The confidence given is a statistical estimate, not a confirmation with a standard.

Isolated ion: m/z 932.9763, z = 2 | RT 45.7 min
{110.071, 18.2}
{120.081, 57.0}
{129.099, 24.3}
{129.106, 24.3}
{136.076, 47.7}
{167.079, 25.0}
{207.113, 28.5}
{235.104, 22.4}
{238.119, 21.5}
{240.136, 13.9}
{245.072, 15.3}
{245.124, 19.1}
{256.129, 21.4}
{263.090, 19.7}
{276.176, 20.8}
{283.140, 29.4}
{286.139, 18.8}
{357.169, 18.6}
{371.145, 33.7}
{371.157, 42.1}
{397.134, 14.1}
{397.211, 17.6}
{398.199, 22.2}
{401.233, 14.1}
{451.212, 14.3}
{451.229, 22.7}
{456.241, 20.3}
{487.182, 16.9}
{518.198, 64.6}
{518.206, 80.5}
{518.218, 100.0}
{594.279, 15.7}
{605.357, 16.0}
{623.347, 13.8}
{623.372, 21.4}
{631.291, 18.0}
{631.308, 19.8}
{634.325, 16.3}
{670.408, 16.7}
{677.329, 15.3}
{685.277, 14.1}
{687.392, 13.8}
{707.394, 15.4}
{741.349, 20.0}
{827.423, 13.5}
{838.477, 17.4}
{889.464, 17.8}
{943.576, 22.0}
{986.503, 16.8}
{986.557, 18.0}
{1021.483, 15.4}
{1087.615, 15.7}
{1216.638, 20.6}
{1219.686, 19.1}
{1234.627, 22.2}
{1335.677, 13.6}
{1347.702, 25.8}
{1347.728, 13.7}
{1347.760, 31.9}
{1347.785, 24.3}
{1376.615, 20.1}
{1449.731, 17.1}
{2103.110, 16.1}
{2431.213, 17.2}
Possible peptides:
1. SFFKISYLTFLPSADE, probability 99%
Modifications: none
Mass error: +4.6 ppm
Explained intensity: 34%
Bond coverage: 8 of 15
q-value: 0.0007
Protein's organism: Homo sapiens
Measured neutral mass: 1863.938 Da
Order not fixed by the main ion series: F3-I5, S6-L8, P12-A14, D15-E16
Assigned peaks: {"120.08": "imm. F", "136.08": "imm. Y", "207.11": "a2", "235.10": "b2", "238.12": "int. PSA-18", "245.07": "y2-18", "256.13": "int. PSA", "263.09": "y2", "371.16": "int. PSAD", "518.21": "y5", "605.36": "b5-18", "623.35": "b5", "631.29": "y6", "889.46": "y15^2", "986.56": "b8", "1087.62": "b9", "1216.64": "b10-18", "1234.63": "b10", "1347.73": "b11"}

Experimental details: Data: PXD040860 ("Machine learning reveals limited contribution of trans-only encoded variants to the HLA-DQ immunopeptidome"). The sample was prepared from Homo sapiens. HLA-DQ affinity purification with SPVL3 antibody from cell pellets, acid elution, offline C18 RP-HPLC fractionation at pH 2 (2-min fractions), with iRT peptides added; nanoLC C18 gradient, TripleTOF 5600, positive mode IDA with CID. Conditions of this sample: run type: fraction series; strain: IHW09013; material: HLA-homozygous B lymphoblastoid cells; medium: RPMI with 15% fetal bovine serum and sodium pyruvate; extract: HLA-DQ-bound peptides (SPVL3 antibody affinity eluate); fraction: RP-HPLC fraction 27. The experiment did not involve protease digestion of the sample. Data acquired on TripleTOF 5600.